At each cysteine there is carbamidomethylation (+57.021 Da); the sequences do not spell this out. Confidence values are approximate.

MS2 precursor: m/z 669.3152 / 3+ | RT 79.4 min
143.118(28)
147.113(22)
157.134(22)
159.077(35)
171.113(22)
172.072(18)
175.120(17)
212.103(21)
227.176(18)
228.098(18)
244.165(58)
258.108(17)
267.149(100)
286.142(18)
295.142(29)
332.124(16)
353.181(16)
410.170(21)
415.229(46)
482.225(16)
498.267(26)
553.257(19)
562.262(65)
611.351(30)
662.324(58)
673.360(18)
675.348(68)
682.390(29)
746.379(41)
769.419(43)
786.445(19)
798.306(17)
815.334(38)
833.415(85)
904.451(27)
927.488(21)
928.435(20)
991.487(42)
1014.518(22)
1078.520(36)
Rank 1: FFDSFGNLSSASAIM(ox)GNPK (99%)
PTMs: oxidation on M15
Chemical formula: C89H132N22O29S
Monoisotopic mass: 2004.9251 Da
Mass error: -0.7 ppm
Cleavages seen: 13 of 18
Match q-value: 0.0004
Order not shown by the fragments: S4-N7, G16-N17
Fragment assignments:
267.149 → a(2)
833.415 → y(8)
675.348 → y(6)
562.262 → y(5)
244.165 → y(2)
415.229 → y(4)
769.419 → y(8)-CH4SO
991.487 → y(10)
746.379 → y(7)
815.334 → b(7)
1078.520 → y(11)
159.077 → int(SA)
611.351 → y(6)-CH4SO
295.142 → b(2)
682.390 → y(7)-CH4SO
904.451 → y(9)
498.267 → y(5)-CH4SO
1014.518 → y(11)-CH4SO
147.113 → y(1)
410.170 → b(3)
212.103 → int(NP)
927.488 → y(10)-CH4SO
172.072 → int(GN)
798.306 → b(7)-NH3

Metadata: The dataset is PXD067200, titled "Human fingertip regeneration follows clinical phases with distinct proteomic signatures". The biological source of the sample is Homo sapiens. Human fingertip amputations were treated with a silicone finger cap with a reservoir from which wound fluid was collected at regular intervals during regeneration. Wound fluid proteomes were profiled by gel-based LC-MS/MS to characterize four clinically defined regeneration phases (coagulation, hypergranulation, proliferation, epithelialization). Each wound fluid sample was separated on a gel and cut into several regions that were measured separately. The sample: material: wound fluid; clinical group: fingertip amputation wound; treatment: silicone finger cap. The protease used was trypsin. The experiment used Q Exactive HF as its mass spectrometer.